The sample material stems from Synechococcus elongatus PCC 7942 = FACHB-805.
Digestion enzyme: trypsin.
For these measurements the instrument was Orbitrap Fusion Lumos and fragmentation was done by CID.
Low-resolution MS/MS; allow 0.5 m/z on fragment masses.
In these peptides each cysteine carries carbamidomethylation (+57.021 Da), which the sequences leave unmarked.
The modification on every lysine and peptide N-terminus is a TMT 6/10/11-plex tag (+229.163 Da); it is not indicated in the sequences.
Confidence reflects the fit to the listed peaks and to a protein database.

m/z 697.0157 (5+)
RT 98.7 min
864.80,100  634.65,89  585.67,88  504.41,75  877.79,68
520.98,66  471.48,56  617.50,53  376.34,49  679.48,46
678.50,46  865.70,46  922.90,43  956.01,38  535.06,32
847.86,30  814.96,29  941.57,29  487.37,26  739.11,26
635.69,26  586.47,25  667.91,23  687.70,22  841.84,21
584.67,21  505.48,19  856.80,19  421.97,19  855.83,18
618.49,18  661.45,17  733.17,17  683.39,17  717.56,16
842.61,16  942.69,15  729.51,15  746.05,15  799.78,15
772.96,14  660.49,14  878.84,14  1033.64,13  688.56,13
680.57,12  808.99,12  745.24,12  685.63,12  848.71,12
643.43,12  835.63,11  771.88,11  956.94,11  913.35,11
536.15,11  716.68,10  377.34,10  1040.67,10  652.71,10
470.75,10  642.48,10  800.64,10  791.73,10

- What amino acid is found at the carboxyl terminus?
  K = lysine.

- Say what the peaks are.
  y1 (376.34); y1 M+1 (377.34); a3 or y2-17 (487.37); y2 (504.41); y2 M+1 (505.48); y3 (617.50); y3 M+1 (618.49); y4 (716.68); b5 (729.51); y18^3 (847.86); y13^2 (864.80); b12^2 (877.79); b7 or y6-18 (941.57); b8 (1040.67)

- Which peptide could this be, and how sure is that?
  * VSVVDLVVQVEKPTITEQVNEVLQK, high